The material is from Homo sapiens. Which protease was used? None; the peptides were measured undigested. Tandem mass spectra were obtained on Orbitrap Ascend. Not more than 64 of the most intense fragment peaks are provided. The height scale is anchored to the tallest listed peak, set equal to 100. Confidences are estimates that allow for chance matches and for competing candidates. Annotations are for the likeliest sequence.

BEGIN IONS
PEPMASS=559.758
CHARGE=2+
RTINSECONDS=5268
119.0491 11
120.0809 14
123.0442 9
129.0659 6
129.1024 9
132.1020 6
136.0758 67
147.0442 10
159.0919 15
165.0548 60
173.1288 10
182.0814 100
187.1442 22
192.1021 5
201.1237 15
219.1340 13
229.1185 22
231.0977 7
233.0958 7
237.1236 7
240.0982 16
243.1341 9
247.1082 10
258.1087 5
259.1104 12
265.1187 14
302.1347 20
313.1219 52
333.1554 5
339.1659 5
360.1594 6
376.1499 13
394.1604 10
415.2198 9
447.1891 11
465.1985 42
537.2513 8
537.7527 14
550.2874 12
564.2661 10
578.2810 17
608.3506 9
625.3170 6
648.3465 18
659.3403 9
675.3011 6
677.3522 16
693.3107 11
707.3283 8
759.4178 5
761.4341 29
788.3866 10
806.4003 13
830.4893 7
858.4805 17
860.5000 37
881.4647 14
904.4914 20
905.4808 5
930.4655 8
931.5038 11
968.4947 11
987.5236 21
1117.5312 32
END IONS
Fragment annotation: y1 at 182.0814; y2 at 313.1219; b2 at 265.1187; b3 at 394.1604; b4 at 465.1985; b5 at 578.2810; b6 at 677.3522; b7 at 806.4003; b2-H2O at 247.1082; b3-H2O at 376.1499; b4-H2O at 447.1891; b6-H2O at 659.3403; b7-H2O at 788.3866; a2 at 237.1236; a5 at 550.2874; int. TEA at 302.1347; int. VEM at 360.1594; int. TEAI at 415.2198; imm. Y at 136.0758
Possible identities:
1. YTEAIVEMY (99%)
PTMs: none | Chemical formula: C51H75N9O17S | Explained intensity: 42% | Backbone bonds with an ion: 7 of 8 | Protein match: Myosin-14 (MYH14, Q7Z406) | Protein's organism: Homo sapiens | Measured neutral mass: 1117.501 Da | Order taken from the database: Y1-T2